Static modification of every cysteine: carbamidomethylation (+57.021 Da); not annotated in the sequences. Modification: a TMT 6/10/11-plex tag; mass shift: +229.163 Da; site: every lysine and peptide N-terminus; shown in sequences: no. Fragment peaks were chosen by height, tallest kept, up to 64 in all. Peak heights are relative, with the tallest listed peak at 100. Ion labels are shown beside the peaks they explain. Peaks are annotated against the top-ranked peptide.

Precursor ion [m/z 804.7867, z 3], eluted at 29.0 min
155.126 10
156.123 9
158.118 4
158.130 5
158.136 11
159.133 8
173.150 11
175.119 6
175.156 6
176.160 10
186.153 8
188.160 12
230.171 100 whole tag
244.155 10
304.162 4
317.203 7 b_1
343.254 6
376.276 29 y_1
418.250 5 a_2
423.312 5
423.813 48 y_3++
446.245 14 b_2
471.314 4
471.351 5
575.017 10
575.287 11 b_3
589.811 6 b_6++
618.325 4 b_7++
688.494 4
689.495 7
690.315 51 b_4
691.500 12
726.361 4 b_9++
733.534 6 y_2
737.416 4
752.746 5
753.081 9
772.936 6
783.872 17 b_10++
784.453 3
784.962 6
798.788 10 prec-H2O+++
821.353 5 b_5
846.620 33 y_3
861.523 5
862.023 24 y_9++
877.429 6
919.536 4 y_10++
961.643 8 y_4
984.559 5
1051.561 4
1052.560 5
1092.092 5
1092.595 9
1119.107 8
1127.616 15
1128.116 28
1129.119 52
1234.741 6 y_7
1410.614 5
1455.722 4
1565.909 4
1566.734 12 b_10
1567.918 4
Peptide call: SEEDMKGSEDLKK
Probability correct: 99%
Runners-up: none in contention
Molecular formula: C92[13C]16H182N20[15N]4O34S
Precursor mass error: -0.3 ppm
Intensity explained: 53%
Bond coverage: 11 of 12
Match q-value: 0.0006
Observed mass: 2411.338 Da
Residues whose order the peaks leave open: S8-E9

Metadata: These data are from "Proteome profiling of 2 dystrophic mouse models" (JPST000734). Material from Mus musculus was analysed. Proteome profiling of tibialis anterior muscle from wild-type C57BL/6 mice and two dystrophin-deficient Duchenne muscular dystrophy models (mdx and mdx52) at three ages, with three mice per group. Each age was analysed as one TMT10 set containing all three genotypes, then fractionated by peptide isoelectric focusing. Sample conditions: strain: C57BL/6 background; material: tibialis anterior muscle; health: mixed: healthy and Duchenne muscular dystrophy models; time: 16 weeks of age; multiplexed genotypes: wild type, mdx, mdx52 (3 mice each); fraction: IEF fraction 52. The digest was prepared with trypsin. Mass spectrometer: Q Exactive. Fragmentation method: HCD.